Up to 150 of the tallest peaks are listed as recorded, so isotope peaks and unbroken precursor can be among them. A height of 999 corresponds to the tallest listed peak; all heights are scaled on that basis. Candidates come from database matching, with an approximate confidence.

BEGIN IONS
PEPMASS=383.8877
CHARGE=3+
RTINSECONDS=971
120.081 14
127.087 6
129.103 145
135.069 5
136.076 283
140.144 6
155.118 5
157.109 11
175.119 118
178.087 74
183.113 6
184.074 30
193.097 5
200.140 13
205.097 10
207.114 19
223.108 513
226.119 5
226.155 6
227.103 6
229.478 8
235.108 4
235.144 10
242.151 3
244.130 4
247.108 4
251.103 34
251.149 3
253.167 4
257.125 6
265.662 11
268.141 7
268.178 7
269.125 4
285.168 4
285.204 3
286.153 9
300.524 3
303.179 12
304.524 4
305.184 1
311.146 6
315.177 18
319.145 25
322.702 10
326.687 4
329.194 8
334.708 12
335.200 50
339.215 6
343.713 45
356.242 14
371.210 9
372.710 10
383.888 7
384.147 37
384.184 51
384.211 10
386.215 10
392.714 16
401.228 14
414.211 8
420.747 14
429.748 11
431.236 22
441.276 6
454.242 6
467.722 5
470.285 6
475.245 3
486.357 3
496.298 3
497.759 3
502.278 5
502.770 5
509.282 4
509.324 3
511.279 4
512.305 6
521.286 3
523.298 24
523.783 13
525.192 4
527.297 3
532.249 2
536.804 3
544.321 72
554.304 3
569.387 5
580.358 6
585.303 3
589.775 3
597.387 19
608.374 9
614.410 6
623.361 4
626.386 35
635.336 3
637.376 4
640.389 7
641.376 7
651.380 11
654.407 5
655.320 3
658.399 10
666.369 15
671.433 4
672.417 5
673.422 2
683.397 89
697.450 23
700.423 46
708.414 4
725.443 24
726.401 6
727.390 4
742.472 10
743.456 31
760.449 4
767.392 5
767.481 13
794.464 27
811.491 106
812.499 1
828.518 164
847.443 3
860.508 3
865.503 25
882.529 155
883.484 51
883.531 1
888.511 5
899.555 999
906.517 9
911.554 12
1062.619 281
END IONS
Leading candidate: SYAKRIQQR [very high, 99%]
Theoretical neutral mass: 1148.6414 Da | Precursor mass error: -0.1 ppm | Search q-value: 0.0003 | Observed mass: 1148.641 Da
Interpreted peaks: 899.56 is y7, 223.11 is a2, 136.08 is immonium Y, 1062.62 is y8, 828.52 is y6, 882.53 is y7-NH3, 175.12 is y1, 811.49 is y6-NH3, 683.40 is y5-NH3, 544.32 is y4, 700.42 is y5, 251.10 is b2, 523.30 is y8-NH3++, 431.24 is y3, 207.11 is internal YA-CO, 356.24 is internal AKR, 200.14 is internal AK, 303.18 is y2, 157.11 is y1-H2O, 286.15 is y2-NH3, 414.21 is y3-NH3, 383.89 is p+++, 257.13 is internal QQ, 285.17 is y2-H2O, 235.11 is internal YA, 242.15 is internal IQ, 300.52 is y7+++, 285.20 is internal KR, 527.30 is y4-NH3, 883.53 is y7-NH3 iso1, 812.50 is y6-NH3 iso1

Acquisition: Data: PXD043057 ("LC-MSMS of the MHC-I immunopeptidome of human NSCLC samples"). The sample was sourced from Homo sapiens. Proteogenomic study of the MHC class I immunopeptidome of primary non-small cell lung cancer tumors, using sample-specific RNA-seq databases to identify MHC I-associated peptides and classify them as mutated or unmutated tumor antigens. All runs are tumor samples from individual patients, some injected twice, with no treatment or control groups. Sample details: material: lung tumor tissue; clinical group: non-small cell lung carcinoma; extract: MHC class I immunoprecipitation (W6/32), eluted peptides. There was no protease digestion in this experiment. Run on orbitrap.